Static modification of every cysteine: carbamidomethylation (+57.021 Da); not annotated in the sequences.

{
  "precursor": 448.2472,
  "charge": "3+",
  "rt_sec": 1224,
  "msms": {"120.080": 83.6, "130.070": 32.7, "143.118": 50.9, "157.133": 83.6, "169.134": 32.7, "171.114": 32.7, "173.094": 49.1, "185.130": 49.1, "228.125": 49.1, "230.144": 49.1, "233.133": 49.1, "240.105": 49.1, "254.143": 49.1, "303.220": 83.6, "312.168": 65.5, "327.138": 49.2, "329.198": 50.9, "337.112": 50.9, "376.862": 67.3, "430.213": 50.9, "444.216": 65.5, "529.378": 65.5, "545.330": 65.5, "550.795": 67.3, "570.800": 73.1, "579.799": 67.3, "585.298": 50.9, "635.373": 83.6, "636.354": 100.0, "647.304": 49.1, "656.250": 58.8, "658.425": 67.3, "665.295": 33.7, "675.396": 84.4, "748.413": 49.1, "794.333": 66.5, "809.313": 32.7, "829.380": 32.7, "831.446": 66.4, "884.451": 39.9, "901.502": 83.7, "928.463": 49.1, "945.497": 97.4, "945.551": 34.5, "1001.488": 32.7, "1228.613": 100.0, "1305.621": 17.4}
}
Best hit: ALEQENELLRK - high
Modifications: none; Chemical formula: C57H99N17O20; Explained intensity: 25%; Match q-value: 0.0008; Measured neutral mass: 1341.720 Da; Residues whose order the peaks leave open: E3-Q4, E5-N6, R10-K11
Annotated peaks: 157.133 = a2; 185.130 = b2; 303.220 = y2; 529.378 = y4; 570.800 = y9-H2O^2; 579.799 = y9^2; 636.354 = y10^2; 658.425 = y5; 901.502 = y7

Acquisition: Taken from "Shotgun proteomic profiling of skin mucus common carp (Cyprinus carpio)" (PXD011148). Sample source (organism): Cyprinus carpio. The study examines how common carp skin mucus proteins change after exposure to the ciliate parasite Ichthyophthirius multifiliis. Fish were exposed by cohabitation with naturally infected gourami, and their skin mucus was sampled at 1 and 9 days post-exposure, alongside non-exposed controls (3 fish per group). Conditions of this sample: material: skin mucus; treatment: non-exposed control; group: non-exposed control. Protease: trypsin. Note that the instrument was TripleTOF 5600.